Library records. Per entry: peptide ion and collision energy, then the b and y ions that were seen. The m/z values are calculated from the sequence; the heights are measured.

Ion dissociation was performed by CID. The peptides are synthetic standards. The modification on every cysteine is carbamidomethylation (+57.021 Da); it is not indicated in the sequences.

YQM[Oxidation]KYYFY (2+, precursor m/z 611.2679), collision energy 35
182.081 10 y1
284.133 3 b4²⁺
292.129 10 b2
329.150 45 y2
439.165 8 b3
447.197 11 b6²⁺
465.707 2 y6²⁺
492.213 6 y3
520.731 100 b7²⁺
529.736 46 y7²⁺
567.260 8 b4
655.276 3 y4
730.323 9 b5
783.371 8 y5
893.386 45 b6
930.407 26 y6
1040.455 36 b7
1058.465 1 y7

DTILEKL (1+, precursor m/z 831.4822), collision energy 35
260.197 17 y2
330.166 38 b3
389.239 24 y3
443.250 56 b4
502.324 32 y4
572.293 100 b5
615.408 16 y5
700.388 26 b6
716.455 96 y6

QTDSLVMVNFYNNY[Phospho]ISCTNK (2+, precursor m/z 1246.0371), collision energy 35
362.203 1 y3
432.173 1 b4
522.234 8 y4
545.257 1 b5
609.266 28 y5
644.325 4 b6
722.350 8 y6
775.365 4 b7
809.324 2 y12²⁺
858.858 5 y13²⁺
874.434 11 b8
924.378 3 y14²⁺
965.380 11 y7
973.912 9 y15²⁺
988.477 4 b9
1030.454 2 y16²⁺
1073.970 5 y17²⁺
1079.423 13 y8
1131.484 4 y18²⁺
1135.545 7 b10
1182.008 2 y19²⁺
1193.466 33 y9
1298.609 5 b11
1356.529 36 y10
1412.651 3 b12
1503.597 27 y11
1526.694 1 b13
1617.640 100 y12
1716.709 30 y13
1769.724 4 b14
1847.749 48 y14
1882.808 5 b15
1946.818 8 y15
1969.840 1 b16

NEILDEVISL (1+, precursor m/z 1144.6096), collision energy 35
357.177 5 b3
470.261 4 b4
585.288 8 b5
675.356 1 y6
714.330 12 b6
788.440 2 y7
813.399 75 b7
901.524 3 y8
926.483 100 b8
1013.515 56 b9

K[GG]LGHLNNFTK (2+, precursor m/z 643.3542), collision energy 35
248.160 7 y2
312.161 2 y5²⁺
332.200 1 b5²⁺
356.229 25 b2
368.703 1 y6²⁺
389.222 4 b6²⁺
395.229 9 y3
413.251 11 b3
437.233 1 y7²⁺
446.243 3 b7²⁺
465.743 4 y8²⁺
509.272 12 y4
519.778 12 b8²⁺
522.285 17 y9²⁺
550.310 24 b4
570.301 19 b9²⁺
623.315 27 y5
663.394 18 b5
736.399 28 y6
777.437 9 b6
873.458 18 y7
891.480 9 b7
930.479 100 y8
1038.548 21 b8
1043.563 11 y9
1139.596 20 b9

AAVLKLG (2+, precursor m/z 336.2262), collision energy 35
143.081 33 b2
189.123 1 y2
242.150 18 b3
265.189 30 y5²⁺
298.710 2 b6²⁺
300.708 3 y6²⁺
317.218 7 y3
355.234 4 b4
430.302 42 y4
529.371 100 y5
596.413 2 b6
600.408 4 y6